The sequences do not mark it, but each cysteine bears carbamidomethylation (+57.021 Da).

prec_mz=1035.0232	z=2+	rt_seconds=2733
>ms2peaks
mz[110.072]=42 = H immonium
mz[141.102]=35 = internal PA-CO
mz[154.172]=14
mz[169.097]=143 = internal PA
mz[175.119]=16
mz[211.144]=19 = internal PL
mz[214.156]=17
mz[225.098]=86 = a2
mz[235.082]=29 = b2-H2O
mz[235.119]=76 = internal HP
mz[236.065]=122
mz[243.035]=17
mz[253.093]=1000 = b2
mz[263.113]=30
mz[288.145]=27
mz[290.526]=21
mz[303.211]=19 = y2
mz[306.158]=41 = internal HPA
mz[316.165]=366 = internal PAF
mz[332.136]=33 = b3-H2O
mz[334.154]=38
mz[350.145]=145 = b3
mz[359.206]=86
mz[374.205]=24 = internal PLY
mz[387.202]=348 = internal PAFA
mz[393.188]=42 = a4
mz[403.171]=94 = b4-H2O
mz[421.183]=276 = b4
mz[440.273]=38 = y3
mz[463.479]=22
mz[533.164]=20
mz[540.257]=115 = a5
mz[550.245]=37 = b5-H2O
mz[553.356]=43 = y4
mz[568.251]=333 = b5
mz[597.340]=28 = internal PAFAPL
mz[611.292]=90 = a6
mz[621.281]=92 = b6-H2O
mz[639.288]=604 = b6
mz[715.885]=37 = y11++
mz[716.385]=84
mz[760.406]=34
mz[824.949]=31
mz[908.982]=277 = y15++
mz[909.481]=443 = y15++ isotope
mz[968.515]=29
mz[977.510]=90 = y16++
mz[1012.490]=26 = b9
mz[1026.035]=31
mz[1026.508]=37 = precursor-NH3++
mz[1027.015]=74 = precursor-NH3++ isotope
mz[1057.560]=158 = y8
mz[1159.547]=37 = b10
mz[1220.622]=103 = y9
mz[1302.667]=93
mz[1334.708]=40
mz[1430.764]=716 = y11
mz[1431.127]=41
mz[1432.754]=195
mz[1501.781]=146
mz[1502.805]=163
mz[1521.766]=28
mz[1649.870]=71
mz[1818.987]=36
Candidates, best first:
- DHPAFAPLYFPMELHRK, almost certain, 99%
Calculated mass: 2068.0353 Da; Precursor error: -1.7 ppm; Share of listed intensity explained: 81%; Backbone bonds with an ion: 12 of 16; Protein: Heme oxygenase 2 (HMOX2, P30519); Organism: Homo sapiens; Precursor neutral mass: 2068.032 Da; Residues whose order the peaks leave open: P7-L8, P11-E13, R16-K17

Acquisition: The analysed material came from Homo sapiens. The protease here was trypsin. Frag. method: HCD.